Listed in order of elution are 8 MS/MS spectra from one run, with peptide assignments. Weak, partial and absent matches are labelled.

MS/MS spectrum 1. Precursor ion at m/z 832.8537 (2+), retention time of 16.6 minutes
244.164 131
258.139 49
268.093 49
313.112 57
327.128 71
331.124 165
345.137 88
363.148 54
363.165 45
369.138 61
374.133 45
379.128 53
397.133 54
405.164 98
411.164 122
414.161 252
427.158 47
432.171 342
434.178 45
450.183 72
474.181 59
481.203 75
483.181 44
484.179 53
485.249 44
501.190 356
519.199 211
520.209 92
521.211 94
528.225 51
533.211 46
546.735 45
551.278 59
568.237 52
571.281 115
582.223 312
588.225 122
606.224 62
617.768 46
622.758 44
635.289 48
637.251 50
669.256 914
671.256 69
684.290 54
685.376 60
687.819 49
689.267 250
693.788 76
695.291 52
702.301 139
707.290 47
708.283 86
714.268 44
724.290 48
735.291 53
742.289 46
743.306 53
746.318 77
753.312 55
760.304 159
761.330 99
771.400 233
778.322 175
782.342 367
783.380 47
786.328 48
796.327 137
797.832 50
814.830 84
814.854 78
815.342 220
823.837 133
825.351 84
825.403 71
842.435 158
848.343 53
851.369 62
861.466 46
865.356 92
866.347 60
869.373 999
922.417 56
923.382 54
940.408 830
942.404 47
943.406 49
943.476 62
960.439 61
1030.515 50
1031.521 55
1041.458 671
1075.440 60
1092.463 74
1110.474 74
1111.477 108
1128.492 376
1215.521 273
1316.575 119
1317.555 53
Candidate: SSSSTSSTASLSGNS[Phospho]PK
Confidence: 99%
Formula: C61H106N19O33P; Share of listed intensity explained: 61%; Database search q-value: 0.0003; Protein match: Intersectin-2 (ITSN2, Q9NZM3)
Interpreted peaks: 244.164 y2 | 411.164 y3 | 582.223 y5 | 669.256 y6 | 782.342 y7 | 869.373 y8 | 940.408 y9 | 1041.458 y10 | 1128.492 y11 | 1215.521 y12 | 1316.575 y13 | 702.301 y14^2 | 450.183 b5 | 796.327 b9 | 571.281 y6-H3PO4 | 771.400 y8-H3PO4 | 851.369 y8-H2O | 842.435 y9-H3PO4 | 922.417 y9-H2O | 923.382 y9-NH3 | 943.476 y10-H3PO4 | 1030.515 y11-H3PO4 | 1110.474 y11-H2O | 1111.477 y11-NH3 | 693.788 y14-NH3^2 | 331.124 b4-H2O | 432.171 b5-H2O | 519.199 b6-H2O | 707.290 b8-H2O | 778.322 b9-H2O | 865.356 b10-H2O | 823.837 precursor-H2O^2 | 363.148 int SSST | 1031.521 y11-H3PO4+i

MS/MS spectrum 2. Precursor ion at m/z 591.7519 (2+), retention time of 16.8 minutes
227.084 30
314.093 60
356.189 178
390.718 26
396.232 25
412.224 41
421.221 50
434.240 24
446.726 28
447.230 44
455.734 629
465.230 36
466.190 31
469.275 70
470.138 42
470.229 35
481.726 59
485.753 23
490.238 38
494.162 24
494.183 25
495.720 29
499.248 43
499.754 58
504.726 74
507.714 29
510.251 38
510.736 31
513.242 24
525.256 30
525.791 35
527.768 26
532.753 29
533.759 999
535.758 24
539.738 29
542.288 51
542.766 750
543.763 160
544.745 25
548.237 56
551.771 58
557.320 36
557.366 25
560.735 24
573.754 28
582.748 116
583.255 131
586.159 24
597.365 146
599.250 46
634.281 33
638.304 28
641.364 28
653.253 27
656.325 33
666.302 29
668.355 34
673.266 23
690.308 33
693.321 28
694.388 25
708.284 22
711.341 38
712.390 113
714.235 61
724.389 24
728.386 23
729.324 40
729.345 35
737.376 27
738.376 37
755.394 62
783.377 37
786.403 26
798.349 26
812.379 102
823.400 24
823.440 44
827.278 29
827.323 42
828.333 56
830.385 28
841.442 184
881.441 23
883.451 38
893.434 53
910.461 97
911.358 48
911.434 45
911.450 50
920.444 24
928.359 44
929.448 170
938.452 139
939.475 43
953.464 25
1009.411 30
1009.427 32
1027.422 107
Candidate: SSS[Phospho]EDKITVH
Confidence: 98%
Formula: C45H76N13O22P; Share of listed intensity explained: 47%; Protein match: Adrenodoxin, mitochondrial (FDX1, P10109)
Interpreted peaks: 356.189 y3 | 469.275 y4 | 597.365 y5 | 712.390 y6 | 841.442 y7 | 421.221 y7^2 | 504.726 y8^2 | 548.237 y9^2 | 714.235 b6 | 827.323 b7 | 928.359 b8 | 1027.422 b9 | 694.388 y6-H2O | 823.440 y7-H2O | 412.224 y7-H2O^2 | 910.461 y8-H3PO4 | 455.734 y8-H3PO4^2 | 495.720 y8-H2O^2 | 499.248 y9-H3PO4^2 | 729.345 b7-H3PO4 | 830.385 b8-H3PO4 | 929.448 b9-H3PO4 | 1009.427 b9-H2O | 465.230 b9-H3PO4^2 | 542.766 precursor-H3PO4^2 | 582.748 precursor-H2O^2 | 583.255 precursor-H2O^2+i

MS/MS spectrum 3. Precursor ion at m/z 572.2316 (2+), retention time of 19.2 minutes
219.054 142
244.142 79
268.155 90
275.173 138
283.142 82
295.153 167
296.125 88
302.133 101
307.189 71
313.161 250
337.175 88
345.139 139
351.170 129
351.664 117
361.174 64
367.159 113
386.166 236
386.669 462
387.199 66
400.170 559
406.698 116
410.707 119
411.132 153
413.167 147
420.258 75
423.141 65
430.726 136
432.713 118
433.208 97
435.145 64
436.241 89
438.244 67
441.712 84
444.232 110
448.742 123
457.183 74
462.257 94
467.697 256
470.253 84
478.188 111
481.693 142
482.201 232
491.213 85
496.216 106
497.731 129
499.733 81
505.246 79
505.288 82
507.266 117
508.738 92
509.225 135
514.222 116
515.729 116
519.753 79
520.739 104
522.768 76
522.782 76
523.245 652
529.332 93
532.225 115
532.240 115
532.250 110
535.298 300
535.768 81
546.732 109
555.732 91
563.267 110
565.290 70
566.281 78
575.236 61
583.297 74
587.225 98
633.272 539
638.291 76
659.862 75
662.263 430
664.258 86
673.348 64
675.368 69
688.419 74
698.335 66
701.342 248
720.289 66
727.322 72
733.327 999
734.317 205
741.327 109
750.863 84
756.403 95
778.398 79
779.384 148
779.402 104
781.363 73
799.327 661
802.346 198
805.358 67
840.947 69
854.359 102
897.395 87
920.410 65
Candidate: RSS[Phospho]PPGHYY
Confidence: 85%
Other contenders: RS[Phospho]SPPGHYY (confidence 15%)
Same sequence; the site is what is uncertain.
Formula: C48H67N14O17P; Share of listed intensity explained: 35%; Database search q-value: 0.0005; Protein match: OCIA domain-containing protein 1 (OCIAD1, Q9NX40)
Interpreted peaks, assuming the first: 345.139 y2 | 482.201 y3 | 733.327 y6 | 244.142 b2 | 411.132 b3 | 662.263 b6 | 799.327 b7 | 400.170 b7^2 | 481.693 b8^2 | 802.346 y7-H3PO4 | 313.161 b3-H3PO4 | 507.266 b5-H3PO4 | 587.225 b5-H2O | 701.342 b7-H3PO4 | 432.713 b8-H3PO4^2 | 523.245 precursor-H3PO4^2

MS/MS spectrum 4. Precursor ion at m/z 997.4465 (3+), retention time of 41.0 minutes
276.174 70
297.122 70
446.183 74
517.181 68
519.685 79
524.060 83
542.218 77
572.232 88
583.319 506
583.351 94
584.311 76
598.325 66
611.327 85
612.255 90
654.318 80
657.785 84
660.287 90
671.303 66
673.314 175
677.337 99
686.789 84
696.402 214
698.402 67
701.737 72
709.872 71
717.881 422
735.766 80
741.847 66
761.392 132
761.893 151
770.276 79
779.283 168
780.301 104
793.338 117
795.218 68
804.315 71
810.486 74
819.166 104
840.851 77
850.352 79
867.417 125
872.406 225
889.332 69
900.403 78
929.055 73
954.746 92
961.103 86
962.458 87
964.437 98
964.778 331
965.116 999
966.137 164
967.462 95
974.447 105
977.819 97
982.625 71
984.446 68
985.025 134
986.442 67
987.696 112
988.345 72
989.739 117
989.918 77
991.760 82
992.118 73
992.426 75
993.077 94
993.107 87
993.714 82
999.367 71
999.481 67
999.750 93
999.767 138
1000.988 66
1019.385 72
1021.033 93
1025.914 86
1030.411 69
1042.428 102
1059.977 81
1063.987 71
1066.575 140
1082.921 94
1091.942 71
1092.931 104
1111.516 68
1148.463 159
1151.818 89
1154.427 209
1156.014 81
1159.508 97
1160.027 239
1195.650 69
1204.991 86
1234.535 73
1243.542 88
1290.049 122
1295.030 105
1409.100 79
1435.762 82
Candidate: KDSDQVAQS[Phospho]DGEESPAAEEQLLGEHIK
Confidence: 75%
Other contenders: KDSDQVAQSDGEES[Phospho]PAAEEQLLGEHIK (confidence 15%)
Same sequence; the site is what is uncertain.
Protein match: Protein transport protein Sec31A (SEC31A, O94979)
Interpreted peaks, assuming the first: 583.319 y5 | 696.402 y6 | 1066.575 y9 | 1195.650 y10 | 598.325 y10^2 | 717.881 y13^2 | 761.392 y14^2 | 1059.977 y19^2 | 1159.508 y21^2 | 954.746 y26^3 | 446.183 b4 | 673.314 b6 | 872.406 b8 | 1154.427 b10 | 967.462 y18-H2O^2 | 770.276 b14-NH3^2 | 889.332 b17-H2O^2 | 1042.428 b20-H3PO4^2 | 1082.921 b20-NH3^2 | 964.778 precursor-H3PO4^3 | 991.760 precursor-NH3^3 | 761.893 y14^2+i | 965.116 precursor-H3PO4^3+i

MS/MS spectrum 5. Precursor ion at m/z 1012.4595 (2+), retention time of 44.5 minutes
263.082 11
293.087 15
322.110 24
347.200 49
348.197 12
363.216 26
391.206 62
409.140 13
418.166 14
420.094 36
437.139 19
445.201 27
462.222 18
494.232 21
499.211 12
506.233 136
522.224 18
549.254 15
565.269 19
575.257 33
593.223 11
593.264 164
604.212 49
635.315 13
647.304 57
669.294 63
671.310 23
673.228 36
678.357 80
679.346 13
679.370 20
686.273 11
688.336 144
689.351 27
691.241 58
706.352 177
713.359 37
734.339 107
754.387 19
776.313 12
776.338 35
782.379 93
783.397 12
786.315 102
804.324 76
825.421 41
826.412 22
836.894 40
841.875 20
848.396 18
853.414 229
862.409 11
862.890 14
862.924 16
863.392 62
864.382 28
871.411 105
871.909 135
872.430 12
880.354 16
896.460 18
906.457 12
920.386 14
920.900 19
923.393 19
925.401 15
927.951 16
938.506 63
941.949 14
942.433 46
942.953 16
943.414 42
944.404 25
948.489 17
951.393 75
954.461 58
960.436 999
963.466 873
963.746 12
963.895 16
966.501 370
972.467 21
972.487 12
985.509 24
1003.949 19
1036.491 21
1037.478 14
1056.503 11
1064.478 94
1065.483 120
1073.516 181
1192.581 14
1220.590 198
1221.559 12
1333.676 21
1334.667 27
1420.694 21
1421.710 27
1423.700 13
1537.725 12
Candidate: ALS[Phospho]HDSIFIPESGQDATR
Confidence: 99%
Formula: C83H131N24O33P; Share of listed intensity explained: 76%; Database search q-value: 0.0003; Protein match: CRACD-like protein (CRACDL, Q6NV74)
Interpreted peaks: 347.200 y3 | 462.222 y4 | 647.304 y6 | 734.339 y7 | 863.392 y8 | 960.436 y9 | 1073.516 y10 | 1220.590 y11 | 1333.676 y12 | 1420.694 y13 | 836.894 y15^2 | 920.386 y16^2 | 604.212 b5 | 691.241 b6 | 804.324 b7 | 951.393 b8 | 1064.478 b9 | 925.401 b17^2 | 445.201 y4-NH3 | 942.433 y9-H2O | 943.414 y9-NH3 | 1056.503 y10-NH3 | 871.411 y16-H3PO4^2 | 927.951 y17-H3PO4^2 | 391.206 b4-H3PO4 | 506.233 b5-H3PO4 | 593.264 b6-H3PO4 | 673.228 b6-H2O | 706.352 b7-H3PO4 | 786.315 b7-H2O | 853.414 b8-H3PO4 | 966.501 b9-H3PO4 | 1192.581 b11-H3PO4 | 923.393 a8 | 963.466 precursor-H3PO4^2 | 1003.949 precursor-NH3^2 | 499.211 int PESGQ | 871.909 y16-H3PO4^2+i | 1065.483 b9+i

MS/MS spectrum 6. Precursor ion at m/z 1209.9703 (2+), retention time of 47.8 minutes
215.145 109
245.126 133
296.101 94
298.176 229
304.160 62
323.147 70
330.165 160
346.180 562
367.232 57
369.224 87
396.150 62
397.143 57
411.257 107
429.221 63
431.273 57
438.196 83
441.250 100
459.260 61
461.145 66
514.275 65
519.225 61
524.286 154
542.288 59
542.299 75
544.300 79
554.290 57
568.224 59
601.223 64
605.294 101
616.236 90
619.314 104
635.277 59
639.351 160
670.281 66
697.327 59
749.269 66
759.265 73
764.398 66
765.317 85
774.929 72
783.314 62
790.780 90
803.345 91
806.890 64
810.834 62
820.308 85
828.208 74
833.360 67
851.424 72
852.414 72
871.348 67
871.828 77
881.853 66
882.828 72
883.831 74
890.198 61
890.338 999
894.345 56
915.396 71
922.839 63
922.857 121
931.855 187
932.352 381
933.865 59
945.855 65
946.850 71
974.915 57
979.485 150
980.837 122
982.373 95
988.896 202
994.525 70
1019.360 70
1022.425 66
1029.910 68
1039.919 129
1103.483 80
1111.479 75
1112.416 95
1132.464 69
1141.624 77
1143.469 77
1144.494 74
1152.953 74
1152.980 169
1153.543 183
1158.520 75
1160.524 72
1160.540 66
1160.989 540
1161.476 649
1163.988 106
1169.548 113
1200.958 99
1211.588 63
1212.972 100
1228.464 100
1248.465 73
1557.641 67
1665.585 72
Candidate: MITIT[Phospho]PPDQDDSMEC[Carbamidomethyl]VDSER
Confidence: 99%
Formula: C93H152N25O42PS3; Share of listed intensity explained: 38%; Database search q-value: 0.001; Protein match: RAC-alpha serine/threonine-protein kinase (AKT1, P31749)
Interpreted peaks: 304.160 y2 | 605.294 y5 | 765.317 y6 | 894.345 y7 | 1112.416 y9 | 890.338 y15^2 | 980.837 y16^2 | 245.126 b2 | 346.180 b3 | 459.260 b4 | 1665.585 y14-NH3 | 931.855 y16-H3PO4^2 | 441.250 b4-H2O | 542.299 b5-H3PO4 | 639.351 b6-H3PO4 | 851.424 b8-H3PO4 | 979.485 b9-H3PO4 | 1160.989 precursor-H3PO4^2 | 1200.958 precursor-H2O^2 | 396.150 int TIT[Phospho] | 438.196 int PPDQ | 932.352 y16-H3PO4^2+i

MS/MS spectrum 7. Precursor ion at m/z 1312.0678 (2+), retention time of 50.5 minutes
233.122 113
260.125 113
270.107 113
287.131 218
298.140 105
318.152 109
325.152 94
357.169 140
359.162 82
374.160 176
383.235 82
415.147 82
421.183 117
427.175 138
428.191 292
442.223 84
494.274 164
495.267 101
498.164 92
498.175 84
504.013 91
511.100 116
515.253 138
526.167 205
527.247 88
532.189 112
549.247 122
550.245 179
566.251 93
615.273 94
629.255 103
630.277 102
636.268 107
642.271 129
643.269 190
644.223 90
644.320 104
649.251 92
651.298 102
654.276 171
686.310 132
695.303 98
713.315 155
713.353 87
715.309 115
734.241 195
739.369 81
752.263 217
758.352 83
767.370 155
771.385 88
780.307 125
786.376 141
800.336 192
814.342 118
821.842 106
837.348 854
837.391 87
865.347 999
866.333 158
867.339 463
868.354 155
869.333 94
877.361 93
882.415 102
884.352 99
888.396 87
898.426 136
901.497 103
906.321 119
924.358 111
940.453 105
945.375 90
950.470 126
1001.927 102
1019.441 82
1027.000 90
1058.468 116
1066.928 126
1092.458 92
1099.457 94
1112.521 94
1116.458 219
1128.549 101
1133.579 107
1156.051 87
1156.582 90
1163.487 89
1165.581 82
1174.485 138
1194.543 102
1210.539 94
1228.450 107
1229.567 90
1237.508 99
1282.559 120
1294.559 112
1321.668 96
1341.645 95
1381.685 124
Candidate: RSDS[Phospho]PEIPFQAAAGPSDGLDASSPGN
Confidence: 80%
Other contenders: RS[Phospho]DSPEIPFQAAAGPSDGLDASSPGN (confidence 5%)
Same sequence; the site is what is uncertain.
Protein match: TP53-binding protein 1 (TP53BP1, Q12888)
Interpreted peaks, assuming the first: 287.131 y3 | 374.160 y4 | 1019.441 y11 | 1116.458 y12 | 359.162 b3 | 526.167 b4 | 752.263 b6 | 865.347 b7 | 1237.508 b10 | 270.107 y3-NH3 | 629.255 y7-H2O | 800.336 y9-NH3 | 1099.457 y12-NH3 | 428.191 b4-H3PO4 | 654.276 b6-H3PO4 | 734.241 b6-H2O | 767.370 b7-H3PO4 | 945.375 b8-NH3 | 1092.458 b9-NH3 | 837.348 b16-H2O^2 | 498.164 a4

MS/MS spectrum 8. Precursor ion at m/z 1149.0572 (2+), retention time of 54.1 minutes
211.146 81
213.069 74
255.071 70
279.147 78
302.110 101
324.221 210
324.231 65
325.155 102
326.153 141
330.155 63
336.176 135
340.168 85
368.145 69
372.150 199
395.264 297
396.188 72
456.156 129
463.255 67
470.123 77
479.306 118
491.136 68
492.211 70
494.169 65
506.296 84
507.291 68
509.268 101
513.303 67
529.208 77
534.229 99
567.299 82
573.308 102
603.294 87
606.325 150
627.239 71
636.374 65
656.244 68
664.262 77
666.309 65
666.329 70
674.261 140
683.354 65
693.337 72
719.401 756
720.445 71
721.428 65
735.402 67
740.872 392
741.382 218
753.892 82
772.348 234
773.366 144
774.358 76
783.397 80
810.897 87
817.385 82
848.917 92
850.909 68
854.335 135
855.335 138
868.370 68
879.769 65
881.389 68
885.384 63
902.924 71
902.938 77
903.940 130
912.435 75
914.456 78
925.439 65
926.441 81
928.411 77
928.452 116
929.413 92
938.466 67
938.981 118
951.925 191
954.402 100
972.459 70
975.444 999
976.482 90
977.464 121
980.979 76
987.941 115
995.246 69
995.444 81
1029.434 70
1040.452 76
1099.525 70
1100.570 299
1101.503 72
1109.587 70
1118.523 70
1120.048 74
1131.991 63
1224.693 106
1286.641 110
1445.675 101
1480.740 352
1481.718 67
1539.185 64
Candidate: PILAPSGT[Phospho]PPPTIPPDETFGGR
Confidence: 80%
Other contenders: PILAPS[Phospho]GTPPPTIPPDETFGGR (confidence 5%)
Same sequence; the site is what is uncertain.
Protein match: Proline-, glutamic acid- and leucine-rich protein 1 (PELP1, Q8IZL8)
Interpreted peaks, assuming the first: 666.329 y6 | 975.444 y9 | 1286.641 y12 | 1480.740 y14 | 740.872 y14^2 | 951.925 y18^2 | 211.146 b2 | 324.231 b3 | 395.264 b4 | 636.374 b7 | 817.385 b8 | 914.456 b9 | 683.354 y13-H2O^2 | 810.897 y16-H3PO4^2 | 902.938 y18-H3PO4^2 | 938.466 y19-H3PO4^2 | 719.401 b8-H3PO4 | 1224.693 b13-H3PO4 | 506.296 int PPPTI

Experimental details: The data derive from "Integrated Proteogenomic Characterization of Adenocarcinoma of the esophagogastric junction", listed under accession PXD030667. organism=Homo sapiens. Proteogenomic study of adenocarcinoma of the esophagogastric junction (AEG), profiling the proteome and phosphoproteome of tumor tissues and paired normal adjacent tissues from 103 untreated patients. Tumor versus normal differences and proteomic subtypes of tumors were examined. The sample was digested using trypsin. For these measurements the instrument was autoflex.